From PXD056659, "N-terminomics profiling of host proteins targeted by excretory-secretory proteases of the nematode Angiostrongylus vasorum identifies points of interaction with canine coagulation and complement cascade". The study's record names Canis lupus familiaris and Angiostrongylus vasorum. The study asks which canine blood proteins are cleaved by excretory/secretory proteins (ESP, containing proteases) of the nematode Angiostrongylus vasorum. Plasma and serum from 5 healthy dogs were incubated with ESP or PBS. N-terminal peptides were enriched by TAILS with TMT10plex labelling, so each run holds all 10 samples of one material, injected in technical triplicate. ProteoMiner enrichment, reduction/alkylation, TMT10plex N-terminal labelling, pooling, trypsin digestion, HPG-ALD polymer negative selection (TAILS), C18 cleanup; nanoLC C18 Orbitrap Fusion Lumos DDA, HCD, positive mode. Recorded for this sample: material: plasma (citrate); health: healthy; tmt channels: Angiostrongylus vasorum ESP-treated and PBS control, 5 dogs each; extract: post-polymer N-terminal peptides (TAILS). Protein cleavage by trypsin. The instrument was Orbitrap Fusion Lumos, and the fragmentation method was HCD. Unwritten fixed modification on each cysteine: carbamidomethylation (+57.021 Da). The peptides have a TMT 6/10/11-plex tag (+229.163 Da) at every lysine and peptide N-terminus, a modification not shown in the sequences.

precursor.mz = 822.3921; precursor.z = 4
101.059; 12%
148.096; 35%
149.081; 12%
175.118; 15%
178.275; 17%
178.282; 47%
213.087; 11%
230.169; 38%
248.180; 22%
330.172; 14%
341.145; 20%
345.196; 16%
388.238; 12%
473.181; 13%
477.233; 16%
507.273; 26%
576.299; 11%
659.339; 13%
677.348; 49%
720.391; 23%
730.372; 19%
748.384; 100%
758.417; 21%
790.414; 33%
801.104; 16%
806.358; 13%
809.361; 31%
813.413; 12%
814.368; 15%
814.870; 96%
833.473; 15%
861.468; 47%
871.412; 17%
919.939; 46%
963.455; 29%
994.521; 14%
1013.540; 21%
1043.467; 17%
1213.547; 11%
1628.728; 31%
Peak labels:
y1 175.12
int PD 213.09
intact tag 230.17
int PDQ 341.15
int QCSP 473.18
b2 477.23
y6^2+ 507.27
b3 576.30
b4-H2O 659.34
b4 677.35
a5 720.39
b5-H2O 730.37
b5 748.38
y11-NH3^2+ 806.36
y18^3+ 809.36
y11^2+ 814.87
a6 833.47
b6 861.47
y12^2+ 871.41
y13^2+ 919.94
y14^2+ 963.46
y6 1013.54
y15^2+ 1043.47
y18^2+ 1213.55
y11 1628.73
Peptide call: SCVTAIPDQCSPLPCNEDGYKTCR [near certain, 99%]
Mass error: +3.1 ppm
Residues the ladder does not order: S1-C2, P7-Q9, P14-D18, G19-C23